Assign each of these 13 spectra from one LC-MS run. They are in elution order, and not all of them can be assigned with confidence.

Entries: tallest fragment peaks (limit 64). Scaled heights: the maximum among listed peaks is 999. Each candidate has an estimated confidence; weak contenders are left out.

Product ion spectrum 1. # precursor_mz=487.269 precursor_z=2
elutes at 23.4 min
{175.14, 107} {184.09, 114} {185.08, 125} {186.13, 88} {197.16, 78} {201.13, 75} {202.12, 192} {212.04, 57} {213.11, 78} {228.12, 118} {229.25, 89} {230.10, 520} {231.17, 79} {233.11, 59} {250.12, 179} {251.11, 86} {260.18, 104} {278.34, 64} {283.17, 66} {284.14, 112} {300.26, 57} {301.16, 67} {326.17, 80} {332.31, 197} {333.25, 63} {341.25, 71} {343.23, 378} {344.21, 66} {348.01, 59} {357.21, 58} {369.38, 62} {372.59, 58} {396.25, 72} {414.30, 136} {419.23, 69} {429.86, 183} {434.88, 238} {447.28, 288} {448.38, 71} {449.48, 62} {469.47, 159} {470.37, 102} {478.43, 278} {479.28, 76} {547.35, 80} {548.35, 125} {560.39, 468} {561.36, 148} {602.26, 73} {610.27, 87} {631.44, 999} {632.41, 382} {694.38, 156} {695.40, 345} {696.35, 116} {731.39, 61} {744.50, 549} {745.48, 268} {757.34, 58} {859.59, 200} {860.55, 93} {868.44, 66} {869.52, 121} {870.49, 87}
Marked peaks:
* 332.31 = y3 +GKK
* 447.28 = y4 +D
* 560.39 = y5 +I
* 631.44 = y6 +A
* 744.50 = y7 +L
* 859.59 = y8 +D
* 230.10 = b2 +ND
* 343.23 = b3 +L
* 414.30 = b4 +A
* 212.04 = b2-H2O
* 213.11 = b2-NH3
* 326.17 = b3-NH3
* 396.25 = b4-H2O
* 202.12 = a2
* 478.43 = prec-H2O++
* 448.38 = y4 13C
* 561.36 = y5 13C
* 632.41 = y6 13C
* 745.48 = y7 13C
* 860.55 = y8 13C
Candidates, best first:
- NDLAIDGKK [95%]
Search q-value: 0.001

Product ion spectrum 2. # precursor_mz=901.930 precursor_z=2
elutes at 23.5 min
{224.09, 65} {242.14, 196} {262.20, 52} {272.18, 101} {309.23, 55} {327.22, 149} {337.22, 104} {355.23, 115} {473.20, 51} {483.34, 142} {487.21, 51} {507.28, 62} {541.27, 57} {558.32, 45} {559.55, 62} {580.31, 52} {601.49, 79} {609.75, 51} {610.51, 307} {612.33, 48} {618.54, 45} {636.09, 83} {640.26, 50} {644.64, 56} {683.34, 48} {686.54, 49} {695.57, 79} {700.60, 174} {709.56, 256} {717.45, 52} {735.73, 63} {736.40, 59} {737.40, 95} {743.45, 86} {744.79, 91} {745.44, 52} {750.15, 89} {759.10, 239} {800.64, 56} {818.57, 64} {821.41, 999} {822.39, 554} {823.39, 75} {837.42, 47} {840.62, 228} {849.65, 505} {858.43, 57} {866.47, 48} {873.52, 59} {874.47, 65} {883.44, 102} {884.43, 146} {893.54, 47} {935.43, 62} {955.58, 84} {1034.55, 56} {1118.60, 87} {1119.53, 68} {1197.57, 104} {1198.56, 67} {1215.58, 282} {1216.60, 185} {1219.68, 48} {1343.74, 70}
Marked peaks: no assignments
Candidates, best first: no reliable match

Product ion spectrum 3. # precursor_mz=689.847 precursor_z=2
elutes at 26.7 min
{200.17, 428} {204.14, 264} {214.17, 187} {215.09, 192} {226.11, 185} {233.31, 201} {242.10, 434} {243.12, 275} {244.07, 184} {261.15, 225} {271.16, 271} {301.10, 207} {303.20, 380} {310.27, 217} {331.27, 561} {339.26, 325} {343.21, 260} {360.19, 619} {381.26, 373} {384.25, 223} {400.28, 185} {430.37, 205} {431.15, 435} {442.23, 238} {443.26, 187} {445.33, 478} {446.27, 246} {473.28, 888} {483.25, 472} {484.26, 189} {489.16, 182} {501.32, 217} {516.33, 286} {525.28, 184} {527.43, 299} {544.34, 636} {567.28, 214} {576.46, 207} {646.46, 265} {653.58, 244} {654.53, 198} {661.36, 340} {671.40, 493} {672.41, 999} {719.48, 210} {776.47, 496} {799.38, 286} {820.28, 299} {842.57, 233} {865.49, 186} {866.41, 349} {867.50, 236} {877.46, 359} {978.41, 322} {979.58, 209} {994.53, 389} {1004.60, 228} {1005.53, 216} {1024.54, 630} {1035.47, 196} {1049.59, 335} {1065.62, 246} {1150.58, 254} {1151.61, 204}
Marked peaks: no assignments
Candidates, best first: no confident match

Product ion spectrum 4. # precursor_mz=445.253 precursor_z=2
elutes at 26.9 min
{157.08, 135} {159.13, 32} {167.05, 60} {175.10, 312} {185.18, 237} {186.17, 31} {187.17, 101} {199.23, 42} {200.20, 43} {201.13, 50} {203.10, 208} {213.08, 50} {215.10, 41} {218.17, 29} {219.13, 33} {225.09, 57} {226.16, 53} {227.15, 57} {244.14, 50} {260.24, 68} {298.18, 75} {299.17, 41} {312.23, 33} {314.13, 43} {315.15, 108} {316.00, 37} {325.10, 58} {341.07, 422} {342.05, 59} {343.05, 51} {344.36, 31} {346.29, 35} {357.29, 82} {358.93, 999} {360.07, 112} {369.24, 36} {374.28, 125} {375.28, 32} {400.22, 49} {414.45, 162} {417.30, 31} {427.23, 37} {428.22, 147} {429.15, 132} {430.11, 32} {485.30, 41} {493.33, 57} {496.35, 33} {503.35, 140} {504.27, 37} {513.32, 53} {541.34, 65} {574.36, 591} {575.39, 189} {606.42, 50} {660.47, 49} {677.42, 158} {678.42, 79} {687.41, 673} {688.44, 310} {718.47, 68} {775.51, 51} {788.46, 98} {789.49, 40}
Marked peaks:
* 260.24 = y2 +LK
* 374.28 = y3 +N
* 503.35 = y4 +E
* 574.36 = y5 +A
* 687.41 = y6 +L
* 788.46 = y7 +T
* 203.10 = b2 +TT
* 357.29 = y3-NH3
* 485.30 = y4-H2O
* 185.18 = b2-H2O
* 298.18 = b3-H2O
* 369.24 = b4-H2O
* 175.10 = a2
* 375.28 = y3 13C
* 504.27 = y4 13C
* 575.39 = y5 13C
* 688.44 = y6 13C
* 789.49 = y7 13C
Candidates, best first:
- TTLAENLK [95%]
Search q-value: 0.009

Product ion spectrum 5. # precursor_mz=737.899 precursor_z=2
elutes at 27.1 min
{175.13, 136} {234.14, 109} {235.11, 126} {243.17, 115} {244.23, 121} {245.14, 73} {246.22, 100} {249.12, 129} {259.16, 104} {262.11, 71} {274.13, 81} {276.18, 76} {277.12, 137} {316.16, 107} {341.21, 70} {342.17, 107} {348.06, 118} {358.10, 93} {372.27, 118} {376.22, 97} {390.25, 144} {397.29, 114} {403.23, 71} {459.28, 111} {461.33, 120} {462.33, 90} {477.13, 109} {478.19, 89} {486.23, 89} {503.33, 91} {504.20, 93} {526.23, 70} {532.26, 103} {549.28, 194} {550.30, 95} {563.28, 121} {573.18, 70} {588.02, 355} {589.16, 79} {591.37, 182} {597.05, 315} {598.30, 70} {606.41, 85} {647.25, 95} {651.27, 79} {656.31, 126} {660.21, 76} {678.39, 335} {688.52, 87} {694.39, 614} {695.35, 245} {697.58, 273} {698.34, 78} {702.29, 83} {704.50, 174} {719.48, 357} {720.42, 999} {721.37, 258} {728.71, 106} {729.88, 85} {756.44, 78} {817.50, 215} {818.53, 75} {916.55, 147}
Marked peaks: no assignments
Candidates, best first: none found

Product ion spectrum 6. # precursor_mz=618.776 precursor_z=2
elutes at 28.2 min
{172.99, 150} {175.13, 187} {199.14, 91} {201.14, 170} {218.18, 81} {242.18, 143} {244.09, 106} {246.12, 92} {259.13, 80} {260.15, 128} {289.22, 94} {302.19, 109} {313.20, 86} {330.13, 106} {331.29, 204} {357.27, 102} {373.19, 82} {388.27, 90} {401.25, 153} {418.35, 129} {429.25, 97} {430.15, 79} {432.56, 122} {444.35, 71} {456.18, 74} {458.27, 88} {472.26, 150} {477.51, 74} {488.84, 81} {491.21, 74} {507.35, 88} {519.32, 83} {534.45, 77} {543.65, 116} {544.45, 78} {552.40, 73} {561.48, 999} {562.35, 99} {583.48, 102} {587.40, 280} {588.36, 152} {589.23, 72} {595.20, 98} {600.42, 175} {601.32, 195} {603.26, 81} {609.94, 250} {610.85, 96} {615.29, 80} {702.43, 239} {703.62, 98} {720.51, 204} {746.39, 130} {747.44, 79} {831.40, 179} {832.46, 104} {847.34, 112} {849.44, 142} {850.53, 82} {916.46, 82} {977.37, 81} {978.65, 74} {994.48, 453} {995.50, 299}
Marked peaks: no assignments
Candidates, best first: no reliable match

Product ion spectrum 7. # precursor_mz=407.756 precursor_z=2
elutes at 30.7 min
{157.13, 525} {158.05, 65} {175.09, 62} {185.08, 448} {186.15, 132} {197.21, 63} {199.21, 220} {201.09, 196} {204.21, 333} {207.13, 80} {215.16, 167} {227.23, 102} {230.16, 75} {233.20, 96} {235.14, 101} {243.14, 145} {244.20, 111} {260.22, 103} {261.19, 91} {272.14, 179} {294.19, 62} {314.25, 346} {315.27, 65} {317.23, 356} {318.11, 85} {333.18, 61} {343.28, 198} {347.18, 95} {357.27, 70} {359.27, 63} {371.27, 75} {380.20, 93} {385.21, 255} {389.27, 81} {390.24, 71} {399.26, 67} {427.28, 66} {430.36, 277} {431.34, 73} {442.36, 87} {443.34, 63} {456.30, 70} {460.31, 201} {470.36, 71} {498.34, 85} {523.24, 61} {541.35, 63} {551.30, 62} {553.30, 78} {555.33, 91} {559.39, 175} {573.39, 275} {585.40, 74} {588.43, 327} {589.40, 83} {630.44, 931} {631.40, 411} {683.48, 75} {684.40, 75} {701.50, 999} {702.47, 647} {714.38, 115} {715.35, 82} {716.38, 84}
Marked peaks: no assignments
Candidates, best first: not identified

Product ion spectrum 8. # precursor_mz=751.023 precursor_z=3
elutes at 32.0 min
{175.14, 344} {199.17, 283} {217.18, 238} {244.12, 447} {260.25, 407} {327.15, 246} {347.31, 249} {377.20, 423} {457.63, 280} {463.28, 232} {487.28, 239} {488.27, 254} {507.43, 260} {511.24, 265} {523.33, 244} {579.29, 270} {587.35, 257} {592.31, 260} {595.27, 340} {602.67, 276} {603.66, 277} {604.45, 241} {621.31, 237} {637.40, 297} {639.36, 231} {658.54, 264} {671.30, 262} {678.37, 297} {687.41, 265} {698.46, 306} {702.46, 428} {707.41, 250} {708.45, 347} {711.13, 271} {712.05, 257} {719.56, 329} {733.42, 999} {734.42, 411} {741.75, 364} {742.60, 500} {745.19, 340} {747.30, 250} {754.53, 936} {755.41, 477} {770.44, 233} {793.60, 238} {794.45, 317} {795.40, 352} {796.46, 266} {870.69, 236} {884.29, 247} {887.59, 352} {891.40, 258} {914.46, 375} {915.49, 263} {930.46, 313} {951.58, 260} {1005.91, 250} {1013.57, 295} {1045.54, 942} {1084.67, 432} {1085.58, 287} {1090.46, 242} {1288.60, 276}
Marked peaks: no assignments
Candidates, best first: unidentified

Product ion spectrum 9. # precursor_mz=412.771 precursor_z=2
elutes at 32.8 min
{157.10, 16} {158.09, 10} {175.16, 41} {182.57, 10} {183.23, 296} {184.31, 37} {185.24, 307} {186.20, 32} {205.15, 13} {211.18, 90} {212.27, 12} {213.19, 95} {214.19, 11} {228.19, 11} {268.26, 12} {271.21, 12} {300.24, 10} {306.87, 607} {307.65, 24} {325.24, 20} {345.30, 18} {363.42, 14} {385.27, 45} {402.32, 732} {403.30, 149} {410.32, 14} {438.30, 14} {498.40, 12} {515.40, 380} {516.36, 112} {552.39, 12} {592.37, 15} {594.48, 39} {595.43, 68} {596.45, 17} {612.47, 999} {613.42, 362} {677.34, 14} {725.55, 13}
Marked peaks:
* 175.16 = y1 +R
* 402.32 = y4 +GGL
* 515.40 = y5 +I
* 612.47 = y6 +P
* 306.87 = y6++
* 213.19 = b2 +VL
* 385.27 = y4-NH3
* 594.48 = y6-H2O
* 595.43 = y6-NH3
* 185.24 = a2
* 403.30 = y4 13C
* 516.36 = y5 13C
* 596.45 = y6-NH3 13C
* 613.42 = y6 13C
Candidates, best first:
- VLPIGGLR [95%]
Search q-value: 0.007

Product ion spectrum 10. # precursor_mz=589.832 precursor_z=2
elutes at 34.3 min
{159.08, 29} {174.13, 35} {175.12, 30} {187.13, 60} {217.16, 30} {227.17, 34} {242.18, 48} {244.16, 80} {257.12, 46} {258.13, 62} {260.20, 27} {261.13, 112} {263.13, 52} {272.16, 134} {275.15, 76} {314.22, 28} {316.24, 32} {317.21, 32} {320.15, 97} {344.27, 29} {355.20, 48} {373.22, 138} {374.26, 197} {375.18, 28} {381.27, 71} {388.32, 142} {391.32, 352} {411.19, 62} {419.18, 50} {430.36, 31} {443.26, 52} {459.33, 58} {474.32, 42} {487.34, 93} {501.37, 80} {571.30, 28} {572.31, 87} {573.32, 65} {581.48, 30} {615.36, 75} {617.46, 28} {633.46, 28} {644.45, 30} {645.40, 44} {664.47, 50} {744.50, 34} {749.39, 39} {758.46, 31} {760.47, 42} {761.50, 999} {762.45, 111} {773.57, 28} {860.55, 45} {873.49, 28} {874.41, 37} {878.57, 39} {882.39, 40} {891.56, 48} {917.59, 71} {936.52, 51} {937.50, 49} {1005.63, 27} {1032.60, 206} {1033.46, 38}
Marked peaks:
* 275.15 = y2 +QK
* 388.32 = y3 +I
* 501.37 = y4 +I
* 664.47 = y5 +Y
* 761.50 = y6 +P
* 381.27 = y6++
* 860.55 = y7 +V
* 917.59 = y8 +G
* 459.33 = y8++
* 1032.60 = b9
* 744.50 = y6-NH3
* 244.16 = b2-H2O
* 487.34 = a5
* 762.45 = y6 13C
* 1033.46 = b9 13C
Candidates, best first:
- FNGVPYIIQK [98%]
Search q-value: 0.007

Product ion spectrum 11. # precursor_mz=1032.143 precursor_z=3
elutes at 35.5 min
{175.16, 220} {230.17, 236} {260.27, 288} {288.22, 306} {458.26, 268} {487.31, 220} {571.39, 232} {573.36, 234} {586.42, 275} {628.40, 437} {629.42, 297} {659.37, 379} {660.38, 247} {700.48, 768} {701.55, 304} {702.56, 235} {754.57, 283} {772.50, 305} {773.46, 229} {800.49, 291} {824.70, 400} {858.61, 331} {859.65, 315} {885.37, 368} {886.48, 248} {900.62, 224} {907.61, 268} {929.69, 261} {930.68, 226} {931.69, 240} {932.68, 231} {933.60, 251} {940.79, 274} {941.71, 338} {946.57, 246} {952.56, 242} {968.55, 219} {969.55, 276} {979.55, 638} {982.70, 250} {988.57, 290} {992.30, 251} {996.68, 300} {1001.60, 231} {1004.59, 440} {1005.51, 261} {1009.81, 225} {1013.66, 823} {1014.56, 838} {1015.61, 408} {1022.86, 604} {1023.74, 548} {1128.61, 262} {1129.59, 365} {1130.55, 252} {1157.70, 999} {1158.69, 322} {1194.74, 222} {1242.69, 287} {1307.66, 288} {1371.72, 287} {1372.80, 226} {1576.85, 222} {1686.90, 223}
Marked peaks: no assignments
Candidates, best first: no reliable match

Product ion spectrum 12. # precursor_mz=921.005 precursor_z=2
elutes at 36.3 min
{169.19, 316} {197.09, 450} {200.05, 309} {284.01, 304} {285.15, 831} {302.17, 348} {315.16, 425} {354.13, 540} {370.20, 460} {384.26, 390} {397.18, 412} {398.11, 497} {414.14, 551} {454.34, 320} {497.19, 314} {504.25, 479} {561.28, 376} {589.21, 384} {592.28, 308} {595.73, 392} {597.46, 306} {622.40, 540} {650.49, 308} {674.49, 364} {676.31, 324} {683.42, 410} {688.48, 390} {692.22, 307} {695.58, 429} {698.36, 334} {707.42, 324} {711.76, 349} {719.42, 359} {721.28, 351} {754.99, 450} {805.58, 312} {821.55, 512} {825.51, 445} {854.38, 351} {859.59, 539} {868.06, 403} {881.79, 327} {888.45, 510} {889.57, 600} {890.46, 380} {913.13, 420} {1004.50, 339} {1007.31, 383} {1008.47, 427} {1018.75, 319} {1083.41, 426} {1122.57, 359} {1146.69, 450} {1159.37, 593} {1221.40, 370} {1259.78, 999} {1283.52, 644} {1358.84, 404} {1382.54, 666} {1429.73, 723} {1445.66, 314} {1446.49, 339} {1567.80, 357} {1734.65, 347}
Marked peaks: no assignments
Candidates, best first: no confident match

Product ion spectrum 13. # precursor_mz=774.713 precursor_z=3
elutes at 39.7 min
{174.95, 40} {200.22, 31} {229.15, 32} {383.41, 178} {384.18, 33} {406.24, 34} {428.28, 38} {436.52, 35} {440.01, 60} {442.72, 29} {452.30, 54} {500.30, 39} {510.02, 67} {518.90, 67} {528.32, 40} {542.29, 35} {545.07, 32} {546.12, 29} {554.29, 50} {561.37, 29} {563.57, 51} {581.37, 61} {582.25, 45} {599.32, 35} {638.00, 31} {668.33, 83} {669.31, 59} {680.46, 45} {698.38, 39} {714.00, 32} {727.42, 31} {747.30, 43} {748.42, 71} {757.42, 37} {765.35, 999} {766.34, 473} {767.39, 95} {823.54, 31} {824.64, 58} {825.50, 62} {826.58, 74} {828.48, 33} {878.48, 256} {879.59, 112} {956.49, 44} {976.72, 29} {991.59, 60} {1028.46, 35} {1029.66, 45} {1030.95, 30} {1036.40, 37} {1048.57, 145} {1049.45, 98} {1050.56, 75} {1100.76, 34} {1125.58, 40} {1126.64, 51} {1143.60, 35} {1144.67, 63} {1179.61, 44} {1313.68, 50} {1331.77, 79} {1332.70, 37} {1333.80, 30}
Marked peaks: no assignments
Candidates, best first: no peptide assigned

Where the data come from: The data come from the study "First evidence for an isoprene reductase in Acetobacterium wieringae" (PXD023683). Experimental condition: organism: enrichment culture (Acetobacterium wieringae and Comamonas sp.); material: cells; medium: H2/bicarbonate minimal medium; treatment: isoprene; time: 10 days. Protease for the digest: trypsin. Instrument: Orbitrap Fusion Lumos; fragmentation: HCD. The fragment scans are low resolution (about ±0.5 m/z).